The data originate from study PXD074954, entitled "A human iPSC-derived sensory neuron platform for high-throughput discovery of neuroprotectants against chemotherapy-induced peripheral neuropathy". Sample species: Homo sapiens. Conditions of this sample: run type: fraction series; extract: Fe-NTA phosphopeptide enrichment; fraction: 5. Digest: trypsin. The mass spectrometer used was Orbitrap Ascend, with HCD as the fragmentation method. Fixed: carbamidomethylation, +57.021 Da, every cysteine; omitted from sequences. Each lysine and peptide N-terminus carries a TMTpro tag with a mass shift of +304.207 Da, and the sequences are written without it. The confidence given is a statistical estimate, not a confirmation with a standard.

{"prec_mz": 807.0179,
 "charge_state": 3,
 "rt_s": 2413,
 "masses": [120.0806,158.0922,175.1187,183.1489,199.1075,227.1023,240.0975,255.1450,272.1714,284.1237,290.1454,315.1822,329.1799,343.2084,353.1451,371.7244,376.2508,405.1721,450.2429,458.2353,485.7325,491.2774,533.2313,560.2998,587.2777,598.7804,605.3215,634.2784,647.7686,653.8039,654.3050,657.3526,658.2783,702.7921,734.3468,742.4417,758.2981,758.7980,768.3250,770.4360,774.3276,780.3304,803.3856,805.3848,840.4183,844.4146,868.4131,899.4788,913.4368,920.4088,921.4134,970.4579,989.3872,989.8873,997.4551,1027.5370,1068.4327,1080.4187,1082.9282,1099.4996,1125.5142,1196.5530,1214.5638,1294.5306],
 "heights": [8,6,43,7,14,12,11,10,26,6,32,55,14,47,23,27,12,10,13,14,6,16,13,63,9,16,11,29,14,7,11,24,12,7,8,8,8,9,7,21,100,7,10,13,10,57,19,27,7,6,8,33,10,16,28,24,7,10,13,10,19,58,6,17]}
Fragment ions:
175.1187,y1 +R
290.1454,y2 +D
405.1721,y3 +D
533.2313,y4 +Q
634.2784,y5 +T
844.4146,y7 +PL
1068.4327,y9 +GS[Phospho]
1294.5306,y11 +PE
647.7686,y11^2
376.2508,b1 +A
491.2774,b2 +D
658.2783,b3 +S[Phospho]
868.4131,b5 +PL
997.4551,b6 +E
1125.5142,b7 +Q
158.0922,y1-NH3
913.4368,y8-H3PO4
970.4579,y9-H3PO4
485.7325,y9-H3PO4^2
1099.4996,y10-H3PO4
1196.5530,y11-H3PO4
598.7804,y11-H3PO4^2
702.7921,y12-H2O^2
560.2998,b3-H3PO4
657.3526,b4-H3PO4
770.4360,b5-H3PO4
899.4788,b6-H3PO4
1027.5370,b7-H3PO4
840.4183,a5
199.1075,internal-PE-CO
227.1023,internal-PE
284.1237,internal-PEG
Proposed peptide: ADS[Phospho]PLEQPEGS[Phospho]PLTQDDR
Est. probability: 99%
Other candidates: none
Calculated mass: 2418.0314 Da
Precursor error: +0.2 ppm
Share of listed intensity explained: 56%
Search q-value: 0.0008
Species: Homo sapiens
Neutral mass: 2418.032 Da
Order taken from the database: P4-L5, P8-E9, G10-S11, P12-L13